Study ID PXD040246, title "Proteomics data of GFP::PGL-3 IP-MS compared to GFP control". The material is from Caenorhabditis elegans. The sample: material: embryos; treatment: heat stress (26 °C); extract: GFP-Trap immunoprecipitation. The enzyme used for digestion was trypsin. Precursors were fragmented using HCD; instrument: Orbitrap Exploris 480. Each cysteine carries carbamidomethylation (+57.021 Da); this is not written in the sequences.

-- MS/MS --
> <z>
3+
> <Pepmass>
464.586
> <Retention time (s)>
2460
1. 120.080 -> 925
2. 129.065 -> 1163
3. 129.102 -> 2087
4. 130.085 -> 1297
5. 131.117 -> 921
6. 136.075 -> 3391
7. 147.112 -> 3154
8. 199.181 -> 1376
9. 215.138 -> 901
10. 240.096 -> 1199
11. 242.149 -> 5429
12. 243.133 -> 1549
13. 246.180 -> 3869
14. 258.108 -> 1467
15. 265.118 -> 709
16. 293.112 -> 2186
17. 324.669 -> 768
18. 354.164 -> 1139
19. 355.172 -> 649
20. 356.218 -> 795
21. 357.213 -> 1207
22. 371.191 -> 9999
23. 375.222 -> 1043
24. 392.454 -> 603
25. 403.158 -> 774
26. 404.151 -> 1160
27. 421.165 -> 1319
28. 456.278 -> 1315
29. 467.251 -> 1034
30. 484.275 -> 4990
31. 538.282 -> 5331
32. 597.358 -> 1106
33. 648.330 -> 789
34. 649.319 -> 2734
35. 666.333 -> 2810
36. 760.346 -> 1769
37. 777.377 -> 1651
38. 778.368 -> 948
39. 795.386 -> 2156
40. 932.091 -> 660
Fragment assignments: 129.102 is y1-H2O, 130.085 is y1-NH3, 136.075 is immonium Y, 147.112 is y1, 215.138 is internal-EL-CO, 240.096 is internal-QE-H2O, 242.149 is b2, 243.133 is internal-EL, 246.180 is y2, 258.108 is internal-QE, 265.118 is internal-YE-CO, 293.112 is internal-YE, 324.669 is y5-H2O++, 354.164 is b3-NH3, 356.218 is internal-ELL, 357.213 is y3-H2O, 371.191 is b3, 375.222 is y3, 456.278 is a4, 467.251 is b4-NH3, 484.275 is b4, 538.282 is y4, 597.358 is b5, 648.330 is y5-H2O, 649.319 is y5-NH3, 777.377 is y6-H2O, 795.386 is y6
Assignment: IQELLEQYEVK (confidence 99%)
Mods: none
Cleavages seen: 8 of 10
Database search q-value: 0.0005
Precursor neutral mass: 1390.736 Da